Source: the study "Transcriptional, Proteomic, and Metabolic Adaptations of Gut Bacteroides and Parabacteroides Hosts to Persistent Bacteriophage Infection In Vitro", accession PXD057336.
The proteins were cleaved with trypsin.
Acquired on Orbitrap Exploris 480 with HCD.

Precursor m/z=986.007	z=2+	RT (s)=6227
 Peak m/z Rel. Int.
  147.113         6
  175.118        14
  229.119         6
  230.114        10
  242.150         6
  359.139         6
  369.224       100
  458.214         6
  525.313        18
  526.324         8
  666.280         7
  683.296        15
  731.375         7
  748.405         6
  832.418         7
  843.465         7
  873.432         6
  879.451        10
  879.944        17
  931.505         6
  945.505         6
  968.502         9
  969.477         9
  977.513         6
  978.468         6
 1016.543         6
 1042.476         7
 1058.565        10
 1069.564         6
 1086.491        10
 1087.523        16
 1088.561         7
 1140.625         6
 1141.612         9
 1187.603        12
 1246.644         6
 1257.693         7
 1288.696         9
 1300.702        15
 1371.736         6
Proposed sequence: DVGSQLNGLAALTGQIEER (prob. 0.90)
Modifications: none; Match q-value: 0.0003; Precursor neutral mass: 1969.999 Da; Order not shown by the fragments: D1-L6, G8-A10, G14-E18
Assigned peaks: y1 175.118 | y6 731.375 | y7 832.418 | y8 945.505 | p-NH3++ 977.513 | y9 1016.543 | y10-H2O 1069.564 | y12 1257.693 | y13 1371.736